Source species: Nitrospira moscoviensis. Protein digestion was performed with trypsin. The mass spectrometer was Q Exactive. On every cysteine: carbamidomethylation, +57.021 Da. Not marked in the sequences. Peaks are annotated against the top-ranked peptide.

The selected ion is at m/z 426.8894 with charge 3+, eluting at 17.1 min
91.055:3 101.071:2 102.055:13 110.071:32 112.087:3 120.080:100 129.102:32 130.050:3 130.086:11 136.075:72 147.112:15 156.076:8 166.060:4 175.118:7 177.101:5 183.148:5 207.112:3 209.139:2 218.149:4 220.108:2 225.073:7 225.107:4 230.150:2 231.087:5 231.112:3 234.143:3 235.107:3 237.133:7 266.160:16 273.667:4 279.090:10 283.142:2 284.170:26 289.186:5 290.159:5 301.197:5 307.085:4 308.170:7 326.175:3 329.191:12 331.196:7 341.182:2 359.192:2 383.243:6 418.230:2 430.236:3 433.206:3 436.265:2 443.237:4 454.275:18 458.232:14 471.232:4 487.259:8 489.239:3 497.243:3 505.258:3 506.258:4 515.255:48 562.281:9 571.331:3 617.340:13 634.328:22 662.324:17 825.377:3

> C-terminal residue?
K, lysine.

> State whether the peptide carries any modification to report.
No modification to report.

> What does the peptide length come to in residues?
Length: 11 residues.

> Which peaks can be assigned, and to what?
[(147.112, "y1"), (284.170, "y2"), (383.243, "y3"), (454.275, "y4"), (617.340, "y5"), (329.191, "b3"), (458.232, "b4"), (515.255, "b5"), (662.324, "b6"), (129.102, "y1-18"), (130.086, "y1-17"), (266.160, "y2-18"), (436.265, "y4-18"), (497.243, "b5-18"), (489.239, "b9-18(2+)"), (301.197, "a3"), (430.236, "a4"), (487.259, "a5"), (634.328, "a6"), (207.112, "internal YA-28"), (209.139, "internal VH-28"), (235.107, "internal YA"), (237.133, "internal VH"), (308.170, "internal AVH"), (471.232, "internal YAVH"), (102.055, "Imm-E"), (110.071, "Imm-H"), (112.087, "Imm-R-17"), (120.080, "Imm-F"), (136.075, "Imm-Y")]

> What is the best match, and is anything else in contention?
RTAEGFYAVHK (prob. 99%)

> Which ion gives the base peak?
m/z 120.080 is labelled Imm-F, which refers to the immonium ion of phenylalanine.